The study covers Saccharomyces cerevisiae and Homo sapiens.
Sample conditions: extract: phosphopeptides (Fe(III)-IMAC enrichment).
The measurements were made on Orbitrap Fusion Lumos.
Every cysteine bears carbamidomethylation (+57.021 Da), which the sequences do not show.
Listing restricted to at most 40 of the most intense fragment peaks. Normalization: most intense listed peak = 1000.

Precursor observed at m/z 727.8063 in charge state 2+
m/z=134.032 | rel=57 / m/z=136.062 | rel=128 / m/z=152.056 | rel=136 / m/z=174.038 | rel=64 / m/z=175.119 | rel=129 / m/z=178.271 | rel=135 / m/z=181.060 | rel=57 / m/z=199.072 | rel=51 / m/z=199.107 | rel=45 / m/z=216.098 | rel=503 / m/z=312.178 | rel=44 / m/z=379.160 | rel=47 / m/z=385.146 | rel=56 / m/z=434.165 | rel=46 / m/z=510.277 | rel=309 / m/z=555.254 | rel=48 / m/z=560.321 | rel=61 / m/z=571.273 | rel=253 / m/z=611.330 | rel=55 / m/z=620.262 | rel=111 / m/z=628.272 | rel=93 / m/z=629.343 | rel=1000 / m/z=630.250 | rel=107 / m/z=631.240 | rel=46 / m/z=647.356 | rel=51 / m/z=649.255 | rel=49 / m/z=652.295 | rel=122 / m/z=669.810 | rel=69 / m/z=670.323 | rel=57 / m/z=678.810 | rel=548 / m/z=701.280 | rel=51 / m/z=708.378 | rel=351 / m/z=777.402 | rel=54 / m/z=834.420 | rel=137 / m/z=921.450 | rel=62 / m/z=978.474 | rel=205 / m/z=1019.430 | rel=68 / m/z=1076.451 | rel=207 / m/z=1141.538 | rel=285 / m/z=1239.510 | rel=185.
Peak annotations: 175.119 y1, 312.178 y2, 510.277 y4, 611.330 y5, 708.378 y6, 1019.430 y9, 1076.451 y10, 1239.510 y11, 620.262 y11^2+, 216.098 b2, 379.160 b3, 777.402 y7-H3PO4, 834.420 y8-H3PO4, 921.450 y9-H3PO4, 978.474 y10-H3PO4, 1141.538 y11-H3PO4, 571.273 y11-H3PO4^2+, 199.072 b2-NH3, 649.255 b7-H3PO4, 199.107 internal-PT
Peptide call: SQYGSGS(ph)PTPTHR (prob. 0.99)
Formula: C57H88N19O24P; Precursor error: -0.5 ppm; Share of listed intensity explained: 52%; Neutral mass: 1453.598 Da